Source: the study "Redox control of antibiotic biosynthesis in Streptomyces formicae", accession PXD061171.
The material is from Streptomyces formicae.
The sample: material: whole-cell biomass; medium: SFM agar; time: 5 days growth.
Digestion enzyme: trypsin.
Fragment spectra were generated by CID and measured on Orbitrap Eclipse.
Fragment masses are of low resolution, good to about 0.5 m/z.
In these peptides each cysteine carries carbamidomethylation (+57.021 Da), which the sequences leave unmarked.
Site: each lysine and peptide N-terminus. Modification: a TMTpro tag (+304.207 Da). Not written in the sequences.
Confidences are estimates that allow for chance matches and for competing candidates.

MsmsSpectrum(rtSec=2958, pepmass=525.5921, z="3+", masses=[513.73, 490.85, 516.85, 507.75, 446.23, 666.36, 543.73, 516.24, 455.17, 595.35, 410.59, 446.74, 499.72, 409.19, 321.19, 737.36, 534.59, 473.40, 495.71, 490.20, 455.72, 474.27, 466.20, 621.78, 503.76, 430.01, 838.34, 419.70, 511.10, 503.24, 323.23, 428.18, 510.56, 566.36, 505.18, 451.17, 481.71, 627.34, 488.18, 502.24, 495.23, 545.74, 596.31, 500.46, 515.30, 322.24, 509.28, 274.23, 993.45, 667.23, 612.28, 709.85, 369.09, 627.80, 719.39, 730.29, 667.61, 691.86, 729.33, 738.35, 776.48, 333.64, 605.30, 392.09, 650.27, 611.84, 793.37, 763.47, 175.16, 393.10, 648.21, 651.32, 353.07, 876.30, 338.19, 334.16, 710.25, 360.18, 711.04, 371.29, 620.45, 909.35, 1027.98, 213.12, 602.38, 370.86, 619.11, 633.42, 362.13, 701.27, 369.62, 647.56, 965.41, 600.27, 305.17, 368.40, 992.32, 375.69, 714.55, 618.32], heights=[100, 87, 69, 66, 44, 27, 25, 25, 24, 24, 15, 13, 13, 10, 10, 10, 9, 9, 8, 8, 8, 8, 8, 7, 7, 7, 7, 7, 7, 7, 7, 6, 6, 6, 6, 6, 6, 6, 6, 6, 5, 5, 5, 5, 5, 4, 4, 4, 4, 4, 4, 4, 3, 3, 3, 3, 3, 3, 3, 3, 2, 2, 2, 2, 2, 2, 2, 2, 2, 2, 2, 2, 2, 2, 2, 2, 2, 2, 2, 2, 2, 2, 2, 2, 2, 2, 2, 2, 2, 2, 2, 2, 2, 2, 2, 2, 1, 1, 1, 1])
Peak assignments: y1 = 175.16; y6++ = 333.64; y3 = 409.19; b6-H2O++ = 446.23; b6++ = 455.17; b7++ = 490.85; b2-H2O = 503.24; y5 = 595.35; y5 M+1 = 596.31; b10++ = 627.34; b3 = 650.27; y6 = 666.36; y6 M+1 = 667.23; y7 or b4 = 737.36
Best match: TDESTAAADSFR - 90%
Calculated mass: 1573.7545 Da
Precursor mass error: +0.0 ppm
Bonds covered: 6 of 11
From protein: HTH lysR-type domain-containing protein (KY5_0377, A0A291Q1L6)
Residues: 280-291
Protein's organism: Streptomyces formicae
Measured neutral mass: 1573.754 Da
Stretches of unproven order: T1-E3, S4-A6, A8-D9